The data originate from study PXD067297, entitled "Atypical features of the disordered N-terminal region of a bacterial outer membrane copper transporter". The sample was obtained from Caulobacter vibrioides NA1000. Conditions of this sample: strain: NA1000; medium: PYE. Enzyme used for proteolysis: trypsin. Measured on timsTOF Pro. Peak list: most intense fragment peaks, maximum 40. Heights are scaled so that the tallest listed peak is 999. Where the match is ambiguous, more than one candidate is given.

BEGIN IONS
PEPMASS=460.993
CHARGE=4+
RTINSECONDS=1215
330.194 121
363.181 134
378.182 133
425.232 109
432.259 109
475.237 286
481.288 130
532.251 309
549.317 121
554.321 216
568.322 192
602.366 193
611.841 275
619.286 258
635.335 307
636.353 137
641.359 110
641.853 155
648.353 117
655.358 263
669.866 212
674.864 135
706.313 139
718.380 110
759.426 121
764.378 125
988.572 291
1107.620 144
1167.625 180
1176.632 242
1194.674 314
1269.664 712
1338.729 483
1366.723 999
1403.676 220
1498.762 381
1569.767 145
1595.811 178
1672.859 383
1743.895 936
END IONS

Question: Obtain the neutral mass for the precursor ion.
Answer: The calculation (m/z − 1.00728) × 4 returns 1839.943 Da.

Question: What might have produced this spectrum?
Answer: PAIRPARPEFSSGPC(cam)AK (very strong)

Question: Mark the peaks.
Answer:
378.182,y3
475.237,y4
532.251,y5
619.286,y6
706.313,y7
1403.676,y13
1672.859,y15
1743.895,y16
988.572,b9
330.194,b9³⁺
568.322,b10²⁺
611.841,b11²⁺
655.358,b12²⁺
1366.723,b13
674.864,b13-H2O²⁺
1338.729,a13

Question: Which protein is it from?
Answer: phosphoserine transaminase (CCNA_03323, A0A0H3CCZ2), residues 8 to 24.

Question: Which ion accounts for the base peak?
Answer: Peak m/z 1366.723 -> b13: the first 13 residues (PAIRPARPEFSSG), charge 1+.

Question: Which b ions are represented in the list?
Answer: b9, b10, b11, b12 and b13.